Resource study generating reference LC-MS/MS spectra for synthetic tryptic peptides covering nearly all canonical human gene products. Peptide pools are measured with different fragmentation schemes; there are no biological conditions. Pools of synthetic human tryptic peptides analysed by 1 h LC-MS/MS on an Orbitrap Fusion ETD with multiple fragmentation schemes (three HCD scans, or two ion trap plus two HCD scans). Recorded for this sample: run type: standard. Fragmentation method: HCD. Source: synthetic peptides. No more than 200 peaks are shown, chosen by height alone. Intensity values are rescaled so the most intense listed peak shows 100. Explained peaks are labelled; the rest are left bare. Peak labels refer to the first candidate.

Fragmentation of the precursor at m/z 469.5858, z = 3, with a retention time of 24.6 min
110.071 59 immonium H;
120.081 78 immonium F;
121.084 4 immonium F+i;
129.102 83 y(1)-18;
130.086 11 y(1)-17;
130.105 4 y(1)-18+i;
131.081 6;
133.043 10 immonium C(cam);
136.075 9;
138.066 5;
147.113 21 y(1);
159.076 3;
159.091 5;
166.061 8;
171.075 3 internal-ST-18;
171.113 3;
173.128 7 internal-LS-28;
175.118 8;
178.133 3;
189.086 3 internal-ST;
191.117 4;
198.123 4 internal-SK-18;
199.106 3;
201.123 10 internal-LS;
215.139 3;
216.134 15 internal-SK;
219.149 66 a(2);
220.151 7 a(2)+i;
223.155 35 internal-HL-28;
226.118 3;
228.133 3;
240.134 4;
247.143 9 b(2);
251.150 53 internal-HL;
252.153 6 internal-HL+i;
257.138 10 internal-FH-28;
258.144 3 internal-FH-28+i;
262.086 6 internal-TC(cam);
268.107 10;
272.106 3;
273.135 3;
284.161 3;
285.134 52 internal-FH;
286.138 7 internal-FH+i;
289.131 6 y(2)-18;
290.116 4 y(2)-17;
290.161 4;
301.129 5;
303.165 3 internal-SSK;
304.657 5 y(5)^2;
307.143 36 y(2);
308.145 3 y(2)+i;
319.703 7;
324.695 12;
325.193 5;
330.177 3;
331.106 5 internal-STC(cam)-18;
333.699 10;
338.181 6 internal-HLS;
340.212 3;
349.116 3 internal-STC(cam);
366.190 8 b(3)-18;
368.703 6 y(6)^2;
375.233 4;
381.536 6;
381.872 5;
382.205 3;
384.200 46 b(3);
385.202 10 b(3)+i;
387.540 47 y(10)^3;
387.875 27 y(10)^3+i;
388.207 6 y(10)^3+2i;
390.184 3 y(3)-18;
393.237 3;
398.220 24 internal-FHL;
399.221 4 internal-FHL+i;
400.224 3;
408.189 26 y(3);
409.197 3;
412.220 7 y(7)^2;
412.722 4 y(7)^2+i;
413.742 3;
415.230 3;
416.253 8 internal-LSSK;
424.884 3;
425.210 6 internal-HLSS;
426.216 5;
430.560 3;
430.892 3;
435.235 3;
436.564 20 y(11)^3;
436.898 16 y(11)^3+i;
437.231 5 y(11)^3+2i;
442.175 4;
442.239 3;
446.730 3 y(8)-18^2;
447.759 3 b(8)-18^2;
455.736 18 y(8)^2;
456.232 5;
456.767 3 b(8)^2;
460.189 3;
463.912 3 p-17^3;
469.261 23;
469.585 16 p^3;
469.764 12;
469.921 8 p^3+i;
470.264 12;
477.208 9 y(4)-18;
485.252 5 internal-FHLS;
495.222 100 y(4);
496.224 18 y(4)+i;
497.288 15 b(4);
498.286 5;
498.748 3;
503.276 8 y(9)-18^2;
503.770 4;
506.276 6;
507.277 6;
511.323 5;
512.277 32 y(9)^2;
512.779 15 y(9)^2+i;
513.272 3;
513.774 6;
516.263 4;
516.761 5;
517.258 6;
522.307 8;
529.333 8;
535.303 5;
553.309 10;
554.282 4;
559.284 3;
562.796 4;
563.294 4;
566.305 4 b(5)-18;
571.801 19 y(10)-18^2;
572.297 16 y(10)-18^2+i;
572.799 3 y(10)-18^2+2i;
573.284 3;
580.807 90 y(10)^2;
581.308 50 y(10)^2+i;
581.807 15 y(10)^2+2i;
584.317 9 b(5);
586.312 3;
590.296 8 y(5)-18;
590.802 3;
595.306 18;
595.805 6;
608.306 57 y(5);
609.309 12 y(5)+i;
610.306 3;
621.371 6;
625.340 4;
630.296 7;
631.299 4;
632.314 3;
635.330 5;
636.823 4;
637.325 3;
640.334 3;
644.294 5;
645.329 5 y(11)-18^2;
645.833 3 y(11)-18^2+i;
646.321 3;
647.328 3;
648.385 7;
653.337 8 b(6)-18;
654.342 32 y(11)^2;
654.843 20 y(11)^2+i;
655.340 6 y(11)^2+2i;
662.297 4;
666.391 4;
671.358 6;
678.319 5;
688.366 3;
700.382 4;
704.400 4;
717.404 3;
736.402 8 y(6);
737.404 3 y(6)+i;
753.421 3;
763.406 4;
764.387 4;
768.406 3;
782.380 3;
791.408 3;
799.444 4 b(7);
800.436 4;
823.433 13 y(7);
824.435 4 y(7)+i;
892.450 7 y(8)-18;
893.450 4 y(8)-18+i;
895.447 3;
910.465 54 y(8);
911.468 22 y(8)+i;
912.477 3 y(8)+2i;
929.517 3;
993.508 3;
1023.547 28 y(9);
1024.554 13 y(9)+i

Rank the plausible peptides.
VFHLSSKLSTC(cam)K - 0.99